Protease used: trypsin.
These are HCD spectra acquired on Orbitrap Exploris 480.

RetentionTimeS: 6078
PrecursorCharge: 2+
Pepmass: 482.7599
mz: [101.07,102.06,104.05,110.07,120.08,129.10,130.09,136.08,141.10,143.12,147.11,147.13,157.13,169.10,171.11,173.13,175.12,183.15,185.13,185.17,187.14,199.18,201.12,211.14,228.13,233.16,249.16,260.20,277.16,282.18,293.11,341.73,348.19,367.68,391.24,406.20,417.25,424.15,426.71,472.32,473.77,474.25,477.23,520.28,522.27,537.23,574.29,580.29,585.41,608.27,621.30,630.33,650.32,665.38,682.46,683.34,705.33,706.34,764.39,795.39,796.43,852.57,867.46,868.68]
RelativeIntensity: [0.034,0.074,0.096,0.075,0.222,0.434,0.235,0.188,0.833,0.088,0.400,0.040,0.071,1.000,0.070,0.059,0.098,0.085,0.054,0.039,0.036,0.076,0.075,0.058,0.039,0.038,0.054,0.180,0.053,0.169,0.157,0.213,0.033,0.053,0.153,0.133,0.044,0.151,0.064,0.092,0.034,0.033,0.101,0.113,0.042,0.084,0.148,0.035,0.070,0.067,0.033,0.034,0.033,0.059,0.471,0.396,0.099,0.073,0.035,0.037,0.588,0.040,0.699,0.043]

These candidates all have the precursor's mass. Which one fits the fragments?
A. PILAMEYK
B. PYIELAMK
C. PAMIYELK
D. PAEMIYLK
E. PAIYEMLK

(E)

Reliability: 99%
Labelled peaks: 102.06 [immonium E]; 104.05 [immonium M]; 129.10 [y1-H2O]; 130.09 [y1-NH3]; 136.08 [immonium Y]; 141.10 [a2]; 147.11 [y1]; 157.13 [internal AI-CO]; 169.10 [b2]; 185.13 [internal AI]; 249.16 [internal IY-CO]; 260.20 [y2]; 277.16 [internal IY]; 282.18 [b3]; 293.11 [internal YE]; 348.19 [internal AIY]; 391.24 [y3]; 406.20 [internal IYE]; 424.15 [internal YEM]; 474.25 [precursor-NH3 2+]; 477.23 [internal AIYE]; 520.28 [y4]; 537.23 [internal IYEM]; 574.29 [b5]; 683.34 [y5]; 705.33 [b6]; 796.43 [y6]; 867.46 [y7]